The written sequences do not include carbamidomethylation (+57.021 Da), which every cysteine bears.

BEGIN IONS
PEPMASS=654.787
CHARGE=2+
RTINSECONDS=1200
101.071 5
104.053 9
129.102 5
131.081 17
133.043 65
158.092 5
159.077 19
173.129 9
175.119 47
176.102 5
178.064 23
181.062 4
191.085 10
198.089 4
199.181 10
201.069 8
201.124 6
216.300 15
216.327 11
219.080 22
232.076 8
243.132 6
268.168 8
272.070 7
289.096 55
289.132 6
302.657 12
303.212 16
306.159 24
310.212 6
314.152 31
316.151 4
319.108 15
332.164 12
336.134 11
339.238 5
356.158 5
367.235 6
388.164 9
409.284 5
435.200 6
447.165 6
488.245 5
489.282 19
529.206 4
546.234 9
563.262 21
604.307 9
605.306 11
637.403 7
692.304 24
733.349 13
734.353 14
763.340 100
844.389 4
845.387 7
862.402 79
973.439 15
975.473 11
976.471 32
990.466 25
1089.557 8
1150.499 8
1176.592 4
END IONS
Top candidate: SACQVAEQEMR 0.99
Elemental formula: C50H85N17O20S2
Calculated monoisotopic mass: 1307.5598 Da
Share of listed intensity explained: 60%
Species: Echinococcus multilocularis
Neutral mass: 1307.559 Da
Order not shown by the fragments: S1-A2
Assigned peaks: 763.34 -> y6; 862.40 -> y7; 133.04 -> imm(C(cam)); 289.10 -> internal-CQ; 175.12 -> y1; 990.47 -> y8; 306.16 -> y2; 692.30 -> y5; 563.26 -> y4; 159.08 -> b2; 131.08 -> a2; 973.44 -> y8-17; 319.11 -> b3; 546.23 -> b5; 104.05 -> imm(M); 388.16 -> internal-CQV; 232.08 -> internal-AC; 1150.50 -> y9; 845.39 -> y7-17; 289.13 -> y2-17; 435.20 -> y3; 447.17 -> b4; 158.09 -> y1-17; 101.07 -> imm(Q); 844.39 -> y7-18; 529.21 -> b5-17
Likely co-fragmented peptide: MSIIEEDGEKR, 2+, precursor 653.82. Ions: 219.08 -> b2; 303.21 -> y2; 332.16 -> b3; 489.28 -> y4; 604.31 -> y5; 733.35 -> y6; 975.47 -> y8

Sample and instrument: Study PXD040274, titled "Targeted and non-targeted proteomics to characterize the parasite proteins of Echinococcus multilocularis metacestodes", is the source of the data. Sample origin: Echinococcus multilocularis. Protease for the digest: trypsin. The fragments were produced by HCD.